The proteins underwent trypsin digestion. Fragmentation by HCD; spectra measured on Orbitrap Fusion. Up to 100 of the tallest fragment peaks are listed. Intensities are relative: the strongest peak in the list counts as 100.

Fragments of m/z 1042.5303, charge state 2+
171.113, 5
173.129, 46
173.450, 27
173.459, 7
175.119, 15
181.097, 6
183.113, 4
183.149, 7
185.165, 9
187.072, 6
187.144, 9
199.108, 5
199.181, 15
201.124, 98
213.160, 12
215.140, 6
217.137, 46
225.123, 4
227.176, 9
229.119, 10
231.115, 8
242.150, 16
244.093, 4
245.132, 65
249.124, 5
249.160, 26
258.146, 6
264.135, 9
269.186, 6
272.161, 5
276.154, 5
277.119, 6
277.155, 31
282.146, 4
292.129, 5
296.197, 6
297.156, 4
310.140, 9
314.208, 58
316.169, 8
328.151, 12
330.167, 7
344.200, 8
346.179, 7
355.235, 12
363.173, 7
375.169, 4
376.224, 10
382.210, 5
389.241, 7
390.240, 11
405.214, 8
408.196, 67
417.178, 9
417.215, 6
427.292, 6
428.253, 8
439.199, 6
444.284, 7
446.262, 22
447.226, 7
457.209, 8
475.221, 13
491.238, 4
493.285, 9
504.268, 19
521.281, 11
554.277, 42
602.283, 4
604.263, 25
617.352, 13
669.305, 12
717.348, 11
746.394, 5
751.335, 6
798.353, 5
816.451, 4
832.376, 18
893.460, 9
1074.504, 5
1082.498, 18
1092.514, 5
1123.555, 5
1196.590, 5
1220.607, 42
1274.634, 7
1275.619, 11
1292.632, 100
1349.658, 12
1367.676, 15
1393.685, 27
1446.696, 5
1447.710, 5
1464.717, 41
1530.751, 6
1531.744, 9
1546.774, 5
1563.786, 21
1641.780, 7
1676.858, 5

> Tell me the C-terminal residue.
Residue: arginine (R).

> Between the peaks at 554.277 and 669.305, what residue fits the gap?
They sit 115.028 apart, and that matches aspartate (D) (residue mass 115.027).

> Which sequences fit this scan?
MLYIVATPIGNLEDMTFR [very high, 99%]

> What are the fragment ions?
y1 175.119
a2 217.137
b2 245.132
internal-VAT 272.161
internal-YIV 376.224
internal-PIGN 382.210
internal-LYI 390.240
b3 408.196
a4 493.285
b4 521.281
y4 554.277
y5 669.305
y6 798.353
y9 1082.498
y11-H2O 1274.634
y11-NH3 1275.619
y11 1292.632
y12 1393.685
y13-H2O 1446.696
y13-H2O+i 1447.710
y13 1464.717
y14-NH3 1546.774
y14 1563.786
y15 1676.858
Probably co-isolated: TVLIQYFPTEFEIDLEK, charge 2, m/z 1043.04; its peaks: b2 201.124, y2 276.154, b3 314.208, y3 389.241, b4 427.292, y4 504.268, y5 617.352, y6 746.394, y7 893.460, y9 1123.555, y10 1220.607, y11 1367.676